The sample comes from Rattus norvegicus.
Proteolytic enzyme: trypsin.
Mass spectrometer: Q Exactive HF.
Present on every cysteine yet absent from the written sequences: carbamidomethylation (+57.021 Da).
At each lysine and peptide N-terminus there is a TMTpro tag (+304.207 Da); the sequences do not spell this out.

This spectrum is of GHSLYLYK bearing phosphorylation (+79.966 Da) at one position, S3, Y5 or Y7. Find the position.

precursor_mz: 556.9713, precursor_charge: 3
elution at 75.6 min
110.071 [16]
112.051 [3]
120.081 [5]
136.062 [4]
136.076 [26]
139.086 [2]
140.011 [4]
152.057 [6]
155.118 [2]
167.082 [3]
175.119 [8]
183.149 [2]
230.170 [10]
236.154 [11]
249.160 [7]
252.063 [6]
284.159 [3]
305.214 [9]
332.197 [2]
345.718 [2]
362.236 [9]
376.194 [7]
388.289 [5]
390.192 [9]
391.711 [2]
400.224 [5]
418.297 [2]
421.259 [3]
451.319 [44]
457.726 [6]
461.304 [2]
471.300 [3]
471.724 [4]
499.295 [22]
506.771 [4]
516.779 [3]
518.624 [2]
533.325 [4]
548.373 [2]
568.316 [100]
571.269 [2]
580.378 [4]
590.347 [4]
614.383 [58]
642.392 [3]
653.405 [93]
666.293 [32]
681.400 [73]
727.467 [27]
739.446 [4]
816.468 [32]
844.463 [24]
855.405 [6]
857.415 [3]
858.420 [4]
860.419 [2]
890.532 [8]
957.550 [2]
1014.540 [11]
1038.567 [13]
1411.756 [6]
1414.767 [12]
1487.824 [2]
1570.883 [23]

Ion evidence (b4++ at 390.192, b3 at 666.293 and y4 at 890.532) fits S3, not Y5. The ion evidence from y2 at 614.383, b3 at 666.293 and y3 at 727.467 matches a modified S3 and not a modification on Y7. The answer is S3, corresponding to GHS(ph)LYLYK.

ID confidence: 99%
Assignments: 568.316 is b3-H3PO4; 681.400 is b4-H3PO4; 614.383 is y2; 451.319 is y1; 666.293 is b3; 727.467 is y3; 136.076 is Imm-Y; 844.463 is b5-H3PO4; 499.295 is b2; 110.071 is Imm-H; 305.214 is cleaved tag; 362.236 is b1; 390.192 is b4++; 890.532 is y4; 471.724 is b5++; 471.300 is a2; 957.550 is b6-H3PO4